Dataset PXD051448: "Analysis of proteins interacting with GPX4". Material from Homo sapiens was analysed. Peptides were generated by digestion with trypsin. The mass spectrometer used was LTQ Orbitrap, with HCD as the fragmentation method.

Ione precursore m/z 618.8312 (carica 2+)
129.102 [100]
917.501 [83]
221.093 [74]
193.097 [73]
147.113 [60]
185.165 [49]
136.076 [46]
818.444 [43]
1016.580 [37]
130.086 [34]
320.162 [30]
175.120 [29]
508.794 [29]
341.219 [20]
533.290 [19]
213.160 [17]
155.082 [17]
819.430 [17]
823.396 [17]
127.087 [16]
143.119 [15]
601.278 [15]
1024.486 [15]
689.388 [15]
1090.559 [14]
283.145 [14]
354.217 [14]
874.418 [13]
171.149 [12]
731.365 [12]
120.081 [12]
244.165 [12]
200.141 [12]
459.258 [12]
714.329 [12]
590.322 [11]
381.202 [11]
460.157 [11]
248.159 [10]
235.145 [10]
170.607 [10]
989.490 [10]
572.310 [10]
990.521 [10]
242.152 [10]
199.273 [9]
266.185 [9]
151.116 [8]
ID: GYVVERPSTTK
Confidence: 0.99
Formula: C54H89N15O18; Monoisotopic mass: 1235.6510 Da; Explained intensity: 62%; Cleavages seen: 8 of 10; Taxon: Homo sapiens; Precursor neutral mass: 1235.648 Da; Peptide ends: one end was not made by the enzyme; Order taken from the database: P7-T9
Fragment annotation:
y(1) 147.113
y(2) 248.159
y(5) 533.290
y(6) 689.388
y(7) 818.444
y(8) 917.501
y(8)²⁺ 459.258
y(9) 1016.580
y(9)²⁺ 508.794
y(10)²⁺ 590.322
b(2) 221.093
b(3) 320.162
b(9) 989.490
b(10) 1090.559
y(1)-H2O 129.102
y(1)-NH3 130.086
a(2) 193.097
immonium Y 136.076